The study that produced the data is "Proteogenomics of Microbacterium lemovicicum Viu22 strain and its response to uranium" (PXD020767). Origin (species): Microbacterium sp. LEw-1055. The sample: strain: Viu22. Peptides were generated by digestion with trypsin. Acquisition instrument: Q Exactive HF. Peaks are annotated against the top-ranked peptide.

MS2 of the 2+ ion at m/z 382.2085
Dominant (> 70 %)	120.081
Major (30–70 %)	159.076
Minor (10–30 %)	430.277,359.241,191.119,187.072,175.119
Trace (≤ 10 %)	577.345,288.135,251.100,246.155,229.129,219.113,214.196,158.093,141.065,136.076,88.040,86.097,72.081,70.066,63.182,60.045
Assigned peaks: L/I immonium at 86.097; a1 at 88.040; F immonium at 120.081; y1-NH3 at 158.093; a2 at 159.076; y1 at 175.119; b2 at 187.072; internal AF-CO at 191.119; internal AF at 219.113; y2-NH3 at 229.129; y2 at 246.155; y3 at 359.241; y4 at 430.277; y5 at 577.345
Sequence: DAFALAR [high, 99%]
Error: +0.0 ppm
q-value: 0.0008
Protein: 1,4-alpha-glucan branching protein GlgB (glgB, A0ACD4B1G8)
Residues: 345-351
Observed mass: 762.402 Da
Residues the ladder does not order: D1-A2